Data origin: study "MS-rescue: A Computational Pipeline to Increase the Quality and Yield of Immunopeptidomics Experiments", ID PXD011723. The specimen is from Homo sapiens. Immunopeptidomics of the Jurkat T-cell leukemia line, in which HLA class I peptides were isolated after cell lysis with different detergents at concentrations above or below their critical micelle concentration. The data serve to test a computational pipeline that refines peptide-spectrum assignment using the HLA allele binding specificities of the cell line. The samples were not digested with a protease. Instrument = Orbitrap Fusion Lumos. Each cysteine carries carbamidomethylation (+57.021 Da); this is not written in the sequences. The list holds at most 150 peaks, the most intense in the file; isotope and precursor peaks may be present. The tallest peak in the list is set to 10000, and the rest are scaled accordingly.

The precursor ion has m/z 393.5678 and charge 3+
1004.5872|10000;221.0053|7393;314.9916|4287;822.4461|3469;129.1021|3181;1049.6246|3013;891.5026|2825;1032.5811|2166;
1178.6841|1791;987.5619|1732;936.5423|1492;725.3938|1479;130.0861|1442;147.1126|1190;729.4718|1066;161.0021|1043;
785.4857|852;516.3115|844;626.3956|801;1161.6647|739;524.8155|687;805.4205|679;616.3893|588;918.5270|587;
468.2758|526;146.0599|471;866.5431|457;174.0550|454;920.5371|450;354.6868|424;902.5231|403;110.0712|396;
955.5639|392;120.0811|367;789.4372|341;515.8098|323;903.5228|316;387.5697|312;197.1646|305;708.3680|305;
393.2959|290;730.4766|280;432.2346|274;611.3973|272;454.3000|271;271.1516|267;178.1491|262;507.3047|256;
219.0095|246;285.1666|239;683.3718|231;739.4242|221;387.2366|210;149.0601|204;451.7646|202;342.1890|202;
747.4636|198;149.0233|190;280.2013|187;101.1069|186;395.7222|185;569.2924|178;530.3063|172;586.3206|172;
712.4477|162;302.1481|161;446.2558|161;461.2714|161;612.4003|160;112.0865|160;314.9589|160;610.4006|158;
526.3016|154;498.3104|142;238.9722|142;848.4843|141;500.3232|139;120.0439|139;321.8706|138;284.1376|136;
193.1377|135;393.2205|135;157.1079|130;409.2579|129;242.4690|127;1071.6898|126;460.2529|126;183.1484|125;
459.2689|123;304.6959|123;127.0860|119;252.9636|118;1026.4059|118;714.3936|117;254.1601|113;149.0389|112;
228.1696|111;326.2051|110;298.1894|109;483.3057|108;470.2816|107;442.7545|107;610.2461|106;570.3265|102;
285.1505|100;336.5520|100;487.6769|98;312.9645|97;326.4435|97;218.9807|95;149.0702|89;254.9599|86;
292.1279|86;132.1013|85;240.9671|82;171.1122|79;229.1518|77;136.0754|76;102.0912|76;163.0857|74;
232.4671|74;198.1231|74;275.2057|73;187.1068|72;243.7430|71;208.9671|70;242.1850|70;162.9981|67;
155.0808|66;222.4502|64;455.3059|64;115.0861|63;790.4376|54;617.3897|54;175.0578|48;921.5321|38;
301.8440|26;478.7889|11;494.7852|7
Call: RQFHRPPLK
Match confidence: firm
Elemental formula: C54H87N19O11; Monoisotopic mass: 1177.6832 Da; Precursor error: -1.4 ppm; Intensity explained: 40%; Bond coverage: 7 of 8; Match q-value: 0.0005
What each peak is: 101.1069 (imm K); 110.0712 (imm H); 112.0865 (imm R-NH3); 120.0811 (imm F); 129.1021 (y1-H2O); 130.0861 (y1-NH3); 147.1126 (y1); 242.1850 (y2-H2O); 285.1505 (b4++); 285.1666 (b2); 354.6868 (b5-NH3++); 432.2346 (b3); 454.3000 (y4); 455.3059 (y4 isotope); 460.2529 (b7++); 569.2924 (b4); 610.4006 (y5); 708.3680 (b5-NH3); 725.3938 (b5); 747.4636 (y6); 805.4205 (b6-NH3); 822.4461 (b6); 1004.5872 (a8); 1032.5811 (b8); 1178.6841 (precursor)